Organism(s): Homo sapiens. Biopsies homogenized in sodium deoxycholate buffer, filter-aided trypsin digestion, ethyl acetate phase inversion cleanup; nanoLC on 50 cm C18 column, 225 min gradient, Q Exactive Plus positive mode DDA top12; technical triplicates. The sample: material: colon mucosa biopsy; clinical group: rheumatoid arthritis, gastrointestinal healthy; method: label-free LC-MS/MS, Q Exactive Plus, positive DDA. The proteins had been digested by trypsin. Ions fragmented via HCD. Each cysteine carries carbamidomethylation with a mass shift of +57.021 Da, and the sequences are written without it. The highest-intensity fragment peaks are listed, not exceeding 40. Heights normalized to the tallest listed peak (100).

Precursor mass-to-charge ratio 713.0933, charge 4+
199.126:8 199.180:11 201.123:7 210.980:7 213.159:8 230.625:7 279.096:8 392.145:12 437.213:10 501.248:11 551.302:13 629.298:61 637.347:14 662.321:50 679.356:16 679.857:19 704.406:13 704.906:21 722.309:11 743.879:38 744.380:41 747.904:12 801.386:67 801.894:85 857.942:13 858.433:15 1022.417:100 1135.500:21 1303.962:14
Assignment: DRTQQYDDLIDEFMKAITDRYGR - fairly confident, 90%
Modified residues: none | Molecular formula: C122H189N35O42S | Theoretical neutral mass: 2848.3450 Da | Explained intensity: 71% | Cleavages seen: 8 of 22 | Protein: NAD-dependent malic enzyme, mitochondrial (ME2, P23368)
Identified fragments: 279.096 = int. YD, 392.145 = int. DEF, 501.248 = b(4), 551.302 = y(4), 629.298 = b(5), 679.356 = y(11) 2+, 679.857 = y(11) 2+ isotope, 743.879 = y(12) 2+, 744.380 = y(12) 2+ isotope, 801.386 = y(13) 2+, 801.894 = y(13) 2+ isotope, 857.942 = y(14) 2+, 1022.417 = b(8), 1135.500 = b(9)